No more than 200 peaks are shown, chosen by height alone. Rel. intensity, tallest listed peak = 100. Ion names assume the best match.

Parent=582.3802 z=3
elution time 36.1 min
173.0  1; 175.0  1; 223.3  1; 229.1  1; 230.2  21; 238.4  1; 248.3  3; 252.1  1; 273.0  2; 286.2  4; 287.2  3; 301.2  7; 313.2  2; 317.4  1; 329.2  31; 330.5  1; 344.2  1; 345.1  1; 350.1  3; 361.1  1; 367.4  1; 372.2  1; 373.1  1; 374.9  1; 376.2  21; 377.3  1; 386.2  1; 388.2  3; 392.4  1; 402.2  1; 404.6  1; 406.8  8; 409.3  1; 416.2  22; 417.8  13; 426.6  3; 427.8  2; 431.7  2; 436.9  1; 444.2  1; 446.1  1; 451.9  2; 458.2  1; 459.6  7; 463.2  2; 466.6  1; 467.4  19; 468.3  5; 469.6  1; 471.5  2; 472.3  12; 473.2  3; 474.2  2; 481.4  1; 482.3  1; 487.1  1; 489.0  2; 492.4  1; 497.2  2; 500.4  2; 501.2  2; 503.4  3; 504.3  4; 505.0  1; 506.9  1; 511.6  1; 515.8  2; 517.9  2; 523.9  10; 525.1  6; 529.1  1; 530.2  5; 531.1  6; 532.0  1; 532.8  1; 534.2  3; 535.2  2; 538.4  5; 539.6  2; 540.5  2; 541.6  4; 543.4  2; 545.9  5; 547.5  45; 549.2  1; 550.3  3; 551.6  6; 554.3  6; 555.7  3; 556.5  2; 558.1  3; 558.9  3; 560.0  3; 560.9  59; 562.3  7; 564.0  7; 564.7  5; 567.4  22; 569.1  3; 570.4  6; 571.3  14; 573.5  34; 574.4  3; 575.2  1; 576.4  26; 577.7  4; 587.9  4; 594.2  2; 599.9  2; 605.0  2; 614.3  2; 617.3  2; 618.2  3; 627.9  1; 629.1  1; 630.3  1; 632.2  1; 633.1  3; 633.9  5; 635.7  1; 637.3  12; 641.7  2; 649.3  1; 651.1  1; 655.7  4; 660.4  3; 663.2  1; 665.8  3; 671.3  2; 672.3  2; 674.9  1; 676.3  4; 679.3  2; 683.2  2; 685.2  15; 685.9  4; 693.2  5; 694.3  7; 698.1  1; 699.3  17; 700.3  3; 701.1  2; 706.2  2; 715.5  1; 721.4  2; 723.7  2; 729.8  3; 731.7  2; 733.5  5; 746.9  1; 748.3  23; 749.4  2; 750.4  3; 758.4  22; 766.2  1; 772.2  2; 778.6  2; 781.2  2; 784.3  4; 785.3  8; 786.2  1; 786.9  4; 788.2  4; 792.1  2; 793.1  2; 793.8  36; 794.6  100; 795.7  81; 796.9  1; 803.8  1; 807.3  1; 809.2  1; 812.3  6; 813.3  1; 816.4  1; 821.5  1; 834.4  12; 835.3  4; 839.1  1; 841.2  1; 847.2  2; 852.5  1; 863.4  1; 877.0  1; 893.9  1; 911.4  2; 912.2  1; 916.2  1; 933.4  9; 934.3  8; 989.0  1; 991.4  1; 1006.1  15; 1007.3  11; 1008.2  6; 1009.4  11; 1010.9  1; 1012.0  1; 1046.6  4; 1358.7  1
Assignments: 376.2 (y1 +K(tmt)), 733.5 (y2 +K(tmt)), 834.4 (y3 +T), 417.8 (y3++), 933.4 (y4 +V), 467.4 (y4++), 1046.6 (y5 +I), 523.9 (y5++), 587.9 (y6++ +Q), 637.3 (y7++ +V), 472.3 (b3 +(tmt)-GGQ), 571.3 (b4 +V), 699.3 (b5 +Q), 911.4 (b7 +IV), 685.2 (b9++ +TK(tmt)), 554.3 (b4-NH3), 576.4 (p-H2O+++), 377.3 (y1 isotope), 473.2 (b3 isotope), 700.3 (b5 isotope), 835.3 (y3 isotope), 912.2 (b7 isotope)
What it could be:
1. (tmt)-GGQVQIVTK(tmt)K(tmt)	0.99
Mods: a TMT 6/10/11-plex tag on the N-terminus, a TMT 6/10/11-plex tag on K9 and a TMT 6/10/11-plex tag on K10
Mass error: +0.5 ppm
Matched intensity: 19%
Backbone bonds with an ion: 7 of 9
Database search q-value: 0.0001
Protein match: Microtubule-associated protein 2 (Map2, P20357)
Protein positions: 1690-1699
Species: Mus musculus
Precursor neutral mass: 1744.119 Da

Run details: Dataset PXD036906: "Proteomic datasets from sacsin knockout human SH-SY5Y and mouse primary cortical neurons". The sample comes from Mus musculus. Digestion enzyme: trypsin. Fragmentation = CID. The fragment scans are low resolution (about ±0.5 m/z).